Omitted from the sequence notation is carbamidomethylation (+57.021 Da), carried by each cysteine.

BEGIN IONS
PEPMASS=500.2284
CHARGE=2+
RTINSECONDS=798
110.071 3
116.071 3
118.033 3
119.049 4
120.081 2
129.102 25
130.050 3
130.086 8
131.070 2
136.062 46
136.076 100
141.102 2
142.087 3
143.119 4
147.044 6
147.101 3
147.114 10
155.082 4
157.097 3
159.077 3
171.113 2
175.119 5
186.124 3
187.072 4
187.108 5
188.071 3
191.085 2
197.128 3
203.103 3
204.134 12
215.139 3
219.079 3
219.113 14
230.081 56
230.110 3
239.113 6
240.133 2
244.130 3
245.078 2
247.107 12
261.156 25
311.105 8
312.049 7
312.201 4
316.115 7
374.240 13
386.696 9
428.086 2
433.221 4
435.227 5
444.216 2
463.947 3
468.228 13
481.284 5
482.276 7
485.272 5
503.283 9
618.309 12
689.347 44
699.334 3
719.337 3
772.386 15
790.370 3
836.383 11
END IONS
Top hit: YM[Oxidation]ADELGGK - 0.99
Theoretical neutral mass: 998.4379 Da
Precursor error: +4.3 ppm
Precursor neutral mass: 998.442 Da
Stretches of unproven order: none
Identified fragments: 129.102 = y1-18; 130.086 = y1-17; 136.076 = Imm-Y; 143.119 = internal LG-28; 147.114 = y1; 159.077 = internal AD-28; 171.113 = internal LG; 186.124 = y2-18; 187.072 = internal AD; 187.108 = y2-17; 191.085 = internal M[Oxidation]A-28; 204.134 = y2; 219.079 = internal M[Oxidation]A; 244.130 = y3-17; 245.078 = internal DE; 247.107 = b2-64; 261.156 = y3; 311.105 = b2; 316.115 = internal ADE; 374.240 = y4; 468.228 = prec-64^2+; 485.272 = y5-18; 503.283 = y5; 618.309 = y6; 689.347 = y7; 772.386 = y8-64; 836.383 = y8

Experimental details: The peptides result from digestion with trypsin. Data were collected with HCD fragmentation on Orbitrap Exploris 240.